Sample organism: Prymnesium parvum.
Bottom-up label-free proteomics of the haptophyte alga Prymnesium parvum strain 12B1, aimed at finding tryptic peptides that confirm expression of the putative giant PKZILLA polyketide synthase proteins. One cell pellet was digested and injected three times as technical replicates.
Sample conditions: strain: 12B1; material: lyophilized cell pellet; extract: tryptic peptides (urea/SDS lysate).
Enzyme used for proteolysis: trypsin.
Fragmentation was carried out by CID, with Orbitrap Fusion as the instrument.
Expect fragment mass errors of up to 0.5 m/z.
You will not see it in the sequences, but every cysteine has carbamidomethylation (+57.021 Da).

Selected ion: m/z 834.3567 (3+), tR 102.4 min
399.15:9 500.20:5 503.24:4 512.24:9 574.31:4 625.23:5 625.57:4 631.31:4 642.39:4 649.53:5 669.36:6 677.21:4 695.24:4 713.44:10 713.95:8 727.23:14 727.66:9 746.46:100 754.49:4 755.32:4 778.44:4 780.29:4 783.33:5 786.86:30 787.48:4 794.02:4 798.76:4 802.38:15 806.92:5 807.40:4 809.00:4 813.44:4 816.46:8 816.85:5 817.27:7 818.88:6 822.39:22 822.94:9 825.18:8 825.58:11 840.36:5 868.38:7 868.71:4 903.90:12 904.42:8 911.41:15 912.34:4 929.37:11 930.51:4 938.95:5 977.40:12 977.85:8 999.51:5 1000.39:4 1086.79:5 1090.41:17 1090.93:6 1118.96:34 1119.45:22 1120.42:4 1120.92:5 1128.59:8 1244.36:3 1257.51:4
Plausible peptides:
* YTGPEM[Oxidation]YAPSMEEMNELIHDK (prob. 99%)
PTMs: oxidation on M6; Molecular formula: C107H161N25O38S3; Monoisotopic mass: 2500.0596 Da; Error: -4.5 ppm; Intensity explained: 58%; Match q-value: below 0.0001; Protein's organism: Prymnesium parvum; Neutral mass: 2500.048 Da; Residues whose order the peaks leave open: Y1-T2, P4-E5, P9-M11, H19-K21
Explained peaks: {"y3": 399.15, "y4": 512.24, "y5": 625.23, "b6-H2O": 677.21, "y18+++": 727.66, "y19+++": 746.46, "y6": 754.49, "y13++": 786.86, "y14++": 822.39, "b7-H2O": 840.36, "y7": 868.38, "y15++": 903.90, "b8-H2O": 911.41, "b8-H2O isotope": 912.34, "b8": 929.37, "b8 isotope": 930.51, "b16++": 938.95, "y16++": 977.40, "y8": 999.51, "y8 isotope": 1000.39, "y18++": 1090.41, "y19++": 1118.96, "y9": 1128.59, "b11": 1244.36, "y10": 1257.51}